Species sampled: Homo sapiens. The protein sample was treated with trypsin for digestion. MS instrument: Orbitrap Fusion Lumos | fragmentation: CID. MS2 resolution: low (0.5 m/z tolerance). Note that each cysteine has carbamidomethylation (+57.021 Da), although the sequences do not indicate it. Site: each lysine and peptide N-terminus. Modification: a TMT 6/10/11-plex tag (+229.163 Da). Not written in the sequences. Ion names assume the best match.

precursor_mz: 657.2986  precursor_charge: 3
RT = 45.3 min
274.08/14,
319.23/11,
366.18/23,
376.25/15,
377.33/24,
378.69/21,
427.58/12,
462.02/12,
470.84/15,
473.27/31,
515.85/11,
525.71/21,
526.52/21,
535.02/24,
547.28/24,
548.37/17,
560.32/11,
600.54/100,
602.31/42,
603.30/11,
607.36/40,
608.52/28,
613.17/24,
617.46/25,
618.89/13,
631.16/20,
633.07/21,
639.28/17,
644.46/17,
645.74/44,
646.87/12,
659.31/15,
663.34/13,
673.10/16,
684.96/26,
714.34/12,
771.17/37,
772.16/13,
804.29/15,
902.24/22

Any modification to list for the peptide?
Yes, this peptide carries phosphorylation on S11.

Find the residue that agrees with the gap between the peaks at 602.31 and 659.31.
Between the peaks lies a gap of 57.00, matching glycine (G), for which the residue mass is 57.02.

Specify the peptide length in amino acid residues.
Number of residues: 16.

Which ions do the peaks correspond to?
| m/z | ion |
|---|---|
| 319.23 | y3 +GSR |
| 547.28 | y5 +PM |
| 274.08 | y5++ |
| 714.34 | y6 +S(ph) |
| 771.17 | y7 +G |
| 902.24 | y8 +M |
| 515.85 | y9++ +Q |
| 684.96 | y13++ |
| 377.33 | b1 +F |
| 602.31 | b3 +PQ |
| 659.31 | b4 +G |
| 535.02 | b8++ |
| 600.54 | b9++ +M |
| 804.29 | y8-H3PO4 |
| 663.34 | b11-H3PO4++ |
| 607.36 | y12-H3PO4++ or y11++ |
| 603.30 | b3 iso1 |
| 772.16 | y7 iso1 |

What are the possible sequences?
1. FPQGPPSQMGS(ph)PMGSR (99%)

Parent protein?
Paraspeckle component 1 (PSPC1, Q8WXF1), residues 467 to 482.

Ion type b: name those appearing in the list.
b1, b3, b4, b8 and b9.